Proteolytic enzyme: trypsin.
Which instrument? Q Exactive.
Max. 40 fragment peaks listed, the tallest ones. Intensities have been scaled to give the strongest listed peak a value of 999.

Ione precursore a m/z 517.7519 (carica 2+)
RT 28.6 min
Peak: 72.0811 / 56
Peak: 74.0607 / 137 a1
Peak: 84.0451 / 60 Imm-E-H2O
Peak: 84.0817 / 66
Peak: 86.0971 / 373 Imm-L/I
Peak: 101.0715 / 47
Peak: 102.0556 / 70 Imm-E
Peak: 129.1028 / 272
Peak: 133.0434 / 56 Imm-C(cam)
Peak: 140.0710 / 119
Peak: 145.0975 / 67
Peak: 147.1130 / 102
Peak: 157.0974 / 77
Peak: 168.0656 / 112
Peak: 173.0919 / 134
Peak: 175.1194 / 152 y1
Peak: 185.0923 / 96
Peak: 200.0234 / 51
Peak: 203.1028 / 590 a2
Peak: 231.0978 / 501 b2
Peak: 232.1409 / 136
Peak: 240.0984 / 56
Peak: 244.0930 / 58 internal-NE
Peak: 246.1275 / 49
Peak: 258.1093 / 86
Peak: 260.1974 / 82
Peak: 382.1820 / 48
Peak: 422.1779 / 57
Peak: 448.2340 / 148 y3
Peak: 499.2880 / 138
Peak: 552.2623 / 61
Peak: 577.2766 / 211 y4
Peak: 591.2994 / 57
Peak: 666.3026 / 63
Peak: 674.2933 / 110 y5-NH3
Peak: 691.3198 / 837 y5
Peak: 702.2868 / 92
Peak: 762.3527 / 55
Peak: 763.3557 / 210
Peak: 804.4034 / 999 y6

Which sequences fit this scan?
TEINEC[Carbamidomethyl]IR
Estimated confidence: 99%
Could also be: none

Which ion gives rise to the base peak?
At m/z 804.4034 the ion is y6, which denotes the last 6 residues (INECIR), charge 1+.

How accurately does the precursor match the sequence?
The m/z should be 517.7504 in theory, so the error is +2.9 ppm.